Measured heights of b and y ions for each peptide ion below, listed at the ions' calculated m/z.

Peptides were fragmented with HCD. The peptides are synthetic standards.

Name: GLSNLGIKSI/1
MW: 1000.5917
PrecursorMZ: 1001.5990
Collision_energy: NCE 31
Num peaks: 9
171.113 22 b2
347.229 100 y3
372.188 47 b4
485.272 44 b5
517.334 47 y5
542.293 81 b6
655.377 42 b7
831.493 23 y8
870.504 84 b9

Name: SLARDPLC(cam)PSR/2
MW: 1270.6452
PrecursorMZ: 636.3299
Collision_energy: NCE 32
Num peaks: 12
175.119 71 y1
201.123 20 b2
359.204 13 y3
428.262 9 b4
519.234 6 y4
536.272 6 y9 2+
543.289 96 b5
729.371 100 y6
753.425 11 b7
844.398 8 y7
913.456 22 b8
1097.541 8 b10

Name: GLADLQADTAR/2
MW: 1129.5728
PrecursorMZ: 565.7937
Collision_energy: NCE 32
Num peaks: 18
171.113 70 b2
175.119 8 y1
242.150 25 b3
246.156 4 y2
331.167 3 y6 2+
347.204 29 y3
357.177 25 b4
387.709 7 y7 2+
462.231 24 y4
470.261 8 b5
480.741 1 y9 2+
533.268 80 y5
598.320 1 b6
661.326 100 y6
774.410 60 y7
784.384 1 b8
889.437 75 y8
960.474 75 y9

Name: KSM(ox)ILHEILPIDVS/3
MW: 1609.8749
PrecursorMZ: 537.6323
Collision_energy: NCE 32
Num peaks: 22
106.050 30 y1
205.118 17 y2
216.134 1 b2
320.145 1 y3
363.170 1 b3
363.702 5 b6 2+
428.223 55 b7 2+
476.254 5 b4
484.765 79 b8 2+
530.282 1 y5
541.307 100 b9 2+
589.338 5 b5
589.834 28 b10 2+
646.376 8 b11 2+
698.381 1 y12 2+
703.889 48 b12 2+
726.397 5 b6
753.423 1 b13 2+
855.439 8 b7
968.523 16 b8
1081.607 47 b9
1406.771 1 b12

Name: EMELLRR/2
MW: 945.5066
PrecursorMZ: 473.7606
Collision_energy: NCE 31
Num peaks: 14
175.119 70 y1
261.090 19 b2
279.198 44 y4 2+
331.220 5 y2
343.719 14 y5 2+
390.133 13 b3
409.239 100 y6 2+
444.304 8 y3
503.217 3 b4
557.388 9 y4
616.301 1 b5
686.431 14 y5
772.402 27 b6
817.471 2 y6

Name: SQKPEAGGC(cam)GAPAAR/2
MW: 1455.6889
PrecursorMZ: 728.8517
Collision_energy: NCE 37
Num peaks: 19
175.119 6 y1
216.098 19 b2
246.156 1 y2
344.193 1 b3
414.246 8 y4
441.246 1 b4
485.283 2 y5
508.733 1 y11 2+
542.305 6 y6
557.259 7 y12 2+
570.288 1 b5
621.306 9 y13 2+
702.335 3 y7
759.357 5 y8
816.378 16 y9
887.415 23 y10
1016.458 11 y11
1113.511 100 y12
1241.606 5 y13

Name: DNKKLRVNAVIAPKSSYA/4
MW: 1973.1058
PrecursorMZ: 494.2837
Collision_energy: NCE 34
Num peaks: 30
230.077 3 b2
253.118 6 y2
326.669 13 y6 2+
347.205 2 b9 3+
358.172 1 b3
362.187 3 y7 2+
380.228 2 b10 3+
427.764 1 b7 2+
459.261 2 y13 3+
484.785 11 b8 2+
486.267 3 b4
516.651 1 b14 3+
520.304 67 b9 2+
539.654 9 y15 3+
545.662 2 b15 3+
555.277 8 y5
569.838 100 b10 2+
574.672 7 b16 3+
599.351 2 b5
620.367 4 y17 3+
626.380 42 b11 2+
652.330 45 y6
661.899 36 b12 2+
710.425 4 b13 2+
723.367 13 y7
836.451 4 y8
1039.601 2 b9
1138.669 5 b10
1251.753 2 b11
1322.790 3 b12

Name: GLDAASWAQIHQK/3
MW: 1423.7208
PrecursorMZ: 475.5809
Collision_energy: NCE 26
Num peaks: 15
147.113 12 y1
171.113 33 b2
275.171 5 y2
286.140 14 b3
412.230 10 y3
455.748 10 y7 2+
499.264 25 y8 2+
525.314 7 y4
534.783 27 y9 2+
570.301 23 y10 2+
627.815 100 y11 2+
653.373 7 y5
724.410 17 y6
910.489 10 y7
997.521 7 y8

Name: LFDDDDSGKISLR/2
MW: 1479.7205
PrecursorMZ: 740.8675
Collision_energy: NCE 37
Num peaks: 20
175.119 39 y1
261.160 19 b2
288.203 13 y2
375.235 54 y3
376.187 4 b3
380.737 8 y7 2+
438.251 11 y8 2+
488.319 46 y4
495.764 16 y9 2+
553.278 18 y10 2+
610.791 27 y11 2+
616.414 14 y5
673.436 42 y6
684.326 16 y12 2+
760.468 93 y7
875.495 54 y8
990.521 46 y9
1105.548 51 y10
1220.575 100 y11
1367.644 17 y12

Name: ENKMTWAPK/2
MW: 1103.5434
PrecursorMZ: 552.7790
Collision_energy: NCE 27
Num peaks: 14
147.113 14 y1
244.093 6 b2
244.166 100 y2
315.203 24 y3
372.188 2 b3
431.236 22 y7 2+
488.258 37 y8 2+
501.282 10 y4
503.228 6 b4
602.330 41 y5
604.276 2 b5
733.370 56 y6
861.465 23 y7
958.445 3 b8